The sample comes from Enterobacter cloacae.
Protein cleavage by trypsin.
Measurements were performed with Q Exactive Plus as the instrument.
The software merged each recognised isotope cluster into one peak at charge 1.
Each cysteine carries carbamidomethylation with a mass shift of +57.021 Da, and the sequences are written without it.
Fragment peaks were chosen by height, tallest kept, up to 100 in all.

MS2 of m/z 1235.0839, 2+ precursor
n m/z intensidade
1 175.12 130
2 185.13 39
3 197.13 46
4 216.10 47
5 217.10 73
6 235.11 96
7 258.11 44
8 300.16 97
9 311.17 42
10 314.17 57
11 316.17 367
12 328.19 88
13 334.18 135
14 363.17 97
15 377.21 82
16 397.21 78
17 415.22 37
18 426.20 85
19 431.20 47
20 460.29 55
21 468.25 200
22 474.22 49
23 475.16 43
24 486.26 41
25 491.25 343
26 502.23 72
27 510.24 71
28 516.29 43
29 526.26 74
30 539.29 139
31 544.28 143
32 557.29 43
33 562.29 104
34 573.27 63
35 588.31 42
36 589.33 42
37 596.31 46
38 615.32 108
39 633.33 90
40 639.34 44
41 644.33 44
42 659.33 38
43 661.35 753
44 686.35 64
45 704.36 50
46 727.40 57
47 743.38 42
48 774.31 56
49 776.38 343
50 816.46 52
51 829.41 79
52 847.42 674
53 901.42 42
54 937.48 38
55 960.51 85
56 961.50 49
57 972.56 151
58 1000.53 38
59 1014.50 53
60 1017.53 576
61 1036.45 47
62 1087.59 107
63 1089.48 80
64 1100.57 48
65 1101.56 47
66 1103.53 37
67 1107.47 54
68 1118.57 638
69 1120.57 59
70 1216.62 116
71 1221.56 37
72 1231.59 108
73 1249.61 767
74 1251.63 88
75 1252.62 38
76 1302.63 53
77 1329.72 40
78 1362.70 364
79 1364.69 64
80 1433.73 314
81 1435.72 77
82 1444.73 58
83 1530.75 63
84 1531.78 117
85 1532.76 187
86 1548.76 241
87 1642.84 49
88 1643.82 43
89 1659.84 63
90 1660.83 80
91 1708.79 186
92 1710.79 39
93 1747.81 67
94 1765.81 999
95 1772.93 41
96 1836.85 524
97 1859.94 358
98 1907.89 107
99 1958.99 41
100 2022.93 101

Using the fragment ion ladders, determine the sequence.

The neutral mass is 2468.153 Da for the 2+ precursor at m/z 1235.0839.

y series | from C-terminus | start H2O + H+ (19.018):
y 377.21: +358.19 = a gap (residues unknown)
y 491.25: +114.04 = N
y 661.35: +170.10 = perhaps A + V, or G + L/I (order unknown)
y 776.38: +115.03 = D
y 847.42: +71.04 = A
y 960.51: +113.09 = L/I
y 1017.53: +57.02 = G
y 1118.57: +101.04 = T
y 1249.61: +131.04 = M
y 1362.70: +113.09 = L/I
y 1433.73: +71.03 = A
y 1548.76: +115.03 = D
y 1708.79: +160.03 = C(+57.02)
y 1765.81: +57.02 = G
y 1836.85: +71.04 = A
y 1907.89: +71.04 = A
y 2022.93: +115.04 = D
Taking the last y ion from MH+ leaves 446.23 = a gap (residues unknown)

b-ion ladder, read starting at the N-terminus, from a single proton (1.007):
b2 235.11: +234.10 = perhaps A + Y, or F + S, or H + P (order unknown)
b3 334.18: +99.07 = V
b5 562.29: +228.11 = perhaps D + L/I, or E + V, or M + P (order unknown)
b6 633.33: +71.04 = A
b7 704.36: +71.03 = A
b 1036.45: +332.09 = a gap (residues unknown)

Joining the ladders at b 334.18 and y 2022.93: 113.06 = L/I

Together the steps give [234.10]VLDAAGCDALMTGLAD[170.10]N[358.19], with each open stretch written as its mass. Each L may be isoleucine.

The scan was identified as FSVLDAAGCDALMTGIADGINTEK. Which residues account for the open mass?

234.10 Da is FS, whose residues add up to 234.100.
170.10 Da is GI, whose residues add up to 170.106.
358.19 Da is TEK, whose residues add up to 358.185.
Whole peptide: calculated 2468.156 Da, measured 2468.153.

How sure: near certain
Matched peaks:
185.13	int AL
216.10	int NT
217.10	b2-H2O
235.11	b2
258.11	int DAA
300.16	int LDA
316.17	b3-H2O
328.19	int VLD
334.18	b3
377.21	y3
415.22	int SVLD
431.20	int DALM
474.22	y4-NH3
491.25	y4
544.28	b5-H2O
562.29	b5
615.32	b6-H2O
633.33	b6
644.33	y6-NH3
661.35	y6
686.35	b7-H2O
704.36	b7
743.38	b8-H2O
776.38	y7
829.41	y8-H2O
847.42	y8
960.51	y9
1017.53	y10
1036.45	b10
1089.48	b11-H2O
1100.57	y11-H2O
1118.57	y11
1231.59	y12-H2O
1249.61	y12
1362.70	y13
1433.73	y14
1530.75	y15-H2O
1548.76	y15
1708.79	y16
1747.81	y17-H2O
1765.81	y17
1836.85	y18
1907.89	y19
2022.93	y20